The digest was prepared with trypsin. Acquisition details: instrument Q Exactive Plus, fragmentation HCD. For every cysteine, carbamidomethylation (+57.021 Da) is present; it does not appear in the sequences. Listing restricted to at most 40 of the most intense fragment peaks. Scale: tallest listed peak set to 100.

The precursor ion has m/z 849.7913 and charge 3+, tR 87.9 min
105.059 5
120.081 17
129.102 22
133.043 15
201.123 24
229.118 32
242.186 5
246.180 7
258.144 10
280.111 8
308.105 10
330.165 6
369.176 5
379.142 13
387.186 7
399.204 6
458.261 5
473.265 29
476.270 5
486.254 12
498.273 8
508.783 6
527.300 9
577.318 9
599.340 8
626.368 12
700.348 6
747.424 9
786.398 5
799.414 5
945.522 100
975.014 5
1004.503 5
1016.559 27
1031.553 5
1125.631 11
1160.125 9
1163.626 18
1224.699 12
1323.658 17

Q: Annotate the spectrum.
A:
- imm F, 120.081
- y1-H2O, 129.102
- imm C(cam), 133.043
- a2, 201.123
- b2, 229.118
- internal-IK, 242.186
- y2, 246.180
- internal-TGV, 258.144
- internal-CF-CO, 280.111
- internal-CF, 308.105
- b3, 330.165
- b4-H2O, 369.176
- internal-CFA, 379.142
- b4, 387.186
- internal-PGML, 399.204
- y4-H2O, 458.261
- y9^2, 473.265
- y4, 476.270
- b5, 486.254
- internal-PGMLV, 498.273
- y10^2, 508.783
- y5, 577.318
- b6, 599.340
- y7, 747.424
- y9, 945.522
- y18^2, 975.014
- y10, 1016.559
- y19^2, 1031.553
- b11, 1125.631
- y22^2, 1160.125
- y11, 1163.626
- b12, 1224.699
- y12, 1323.658

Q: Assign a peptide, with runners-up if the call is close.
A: VETGVIKPGMLVCFAPTGLTTEVK
Confidence: confident, 99%

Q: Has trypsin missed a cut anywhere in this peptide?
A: The peptide contains none.